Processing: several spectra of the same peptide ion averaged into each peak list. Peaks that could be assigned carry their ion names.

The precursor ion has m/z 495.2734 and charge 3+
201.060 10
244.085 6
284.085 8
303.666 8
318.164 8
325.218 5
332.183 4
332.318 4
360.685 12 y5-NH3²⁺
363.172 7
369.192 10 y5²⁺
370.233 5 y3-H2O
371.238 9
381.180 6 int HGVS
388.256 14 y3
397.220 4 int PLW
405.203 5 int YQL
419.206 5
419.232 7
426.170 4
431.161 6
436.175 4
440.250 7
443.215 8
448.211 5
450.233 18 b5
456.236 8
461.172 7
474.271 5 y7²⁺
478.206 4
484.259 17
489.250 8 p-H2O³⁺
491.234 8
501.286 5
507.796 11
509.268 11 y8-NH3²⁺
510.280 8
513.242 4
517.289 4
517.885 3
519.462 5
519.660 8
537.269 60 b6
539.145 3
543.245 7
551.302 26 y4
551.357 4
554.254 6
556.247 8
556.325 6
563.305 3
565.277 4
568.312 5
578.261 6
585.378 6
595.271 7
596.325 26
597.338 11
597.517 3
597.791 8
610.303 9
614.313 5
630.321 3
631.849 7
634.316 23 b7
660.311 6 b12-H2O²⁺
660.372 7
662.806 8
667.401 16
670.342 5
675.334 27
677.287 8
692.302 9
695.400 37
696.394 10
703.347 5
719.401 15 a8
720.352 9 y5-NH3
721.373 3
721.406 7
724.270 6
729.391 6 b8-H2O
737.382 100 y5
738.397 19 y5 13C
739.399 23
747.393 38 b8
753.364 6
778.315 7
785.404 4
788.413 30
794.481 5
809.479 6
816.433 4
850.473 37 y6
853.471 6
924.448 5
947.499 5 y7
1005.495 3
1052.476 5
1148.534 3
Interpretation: GVHGVSPLWYQLK
Probability correct: 0.99
Modified residues: none
Molecular formula: C71H106N18O17
Stretches of unproven order: G1-V5, Q11-K13

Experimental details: Sample organism: Zea mays. The peptide ions were fragmented by CID.